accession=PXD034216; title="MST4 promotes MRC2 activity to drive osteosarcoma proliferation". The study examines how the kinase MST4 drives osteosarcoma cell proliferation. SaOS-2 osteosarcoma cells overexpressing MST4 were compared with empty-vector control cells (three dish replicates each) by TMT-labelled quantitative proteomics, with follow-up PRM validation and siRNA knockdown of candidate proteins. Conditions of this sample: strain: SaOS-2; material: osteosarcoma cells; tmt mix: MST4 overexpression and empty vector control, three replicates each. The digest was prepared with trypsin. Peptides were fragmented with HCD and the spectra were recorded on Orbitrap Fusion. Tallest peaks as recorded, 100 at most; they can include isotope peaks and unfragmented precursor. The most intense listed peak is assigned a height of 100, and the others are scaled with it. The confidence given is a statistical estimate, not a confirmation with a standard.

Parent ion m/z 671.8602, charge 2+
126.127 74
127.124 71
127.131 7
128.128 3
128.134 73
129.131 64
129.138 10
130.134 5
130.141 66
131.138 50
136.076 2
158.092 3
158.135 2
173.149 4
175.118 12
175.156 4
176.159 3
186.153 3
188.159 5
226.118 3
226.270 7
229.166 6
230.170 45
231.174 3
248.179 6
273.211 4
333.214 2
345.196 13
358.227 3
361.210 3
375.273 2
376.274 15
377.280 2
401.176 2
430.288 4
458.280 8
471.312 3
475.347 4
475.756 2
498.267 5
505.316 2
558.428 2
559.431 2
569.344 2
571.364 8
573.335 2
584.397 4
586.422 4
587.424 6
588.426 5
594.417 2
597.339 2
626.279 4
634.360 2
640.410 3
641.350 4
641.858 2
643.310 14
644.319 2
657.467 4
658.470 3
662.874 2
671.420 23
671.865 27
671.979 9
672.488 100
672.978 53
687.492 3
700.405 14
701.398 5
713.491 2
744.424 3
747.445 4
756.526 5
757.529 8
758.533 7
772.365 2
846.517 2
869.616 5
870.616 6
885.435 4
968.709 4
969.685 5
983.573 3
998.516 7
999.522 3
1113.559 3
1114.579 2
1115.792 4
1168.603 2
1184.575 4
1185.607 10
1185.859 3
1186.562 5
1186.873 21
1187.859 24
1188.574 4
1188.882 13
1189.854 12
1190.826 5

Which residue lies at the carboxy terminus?
That is arginine (R).

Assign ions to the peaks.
{"126.127": "tag reporter", "127.124": "tag reporter", "127.131": "tag reporter", "128.128": "tag reporter", "128.134": "tag reporter", "129.131": "tag reporter", "129.138": "tag reporter", "130.134": "tag reporter", "130.141": "tag reporter", "131.138": "tag reporter", "158.092": "y_1-17", "175.118": "y_1", "230.170": "intact tag", "231.174": "intact tag+i", "345.196": "b_1", "401.176": "y_3-17", "430.288": "a_2", "458.280": "b_2", "571.364": "b_3", "643.310": "y_5", "644.319": "y_5+i", "700.405": "b_4", "772.365": "y_6", "885.435": "y_7", "998.516": "y_8", "999.522": "y_8+i", "1168.603": "b_8"}

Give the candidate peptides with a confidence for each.
[TMT6plex]-DILEPQNER, 0.99

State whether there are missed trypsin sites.
Count: 0.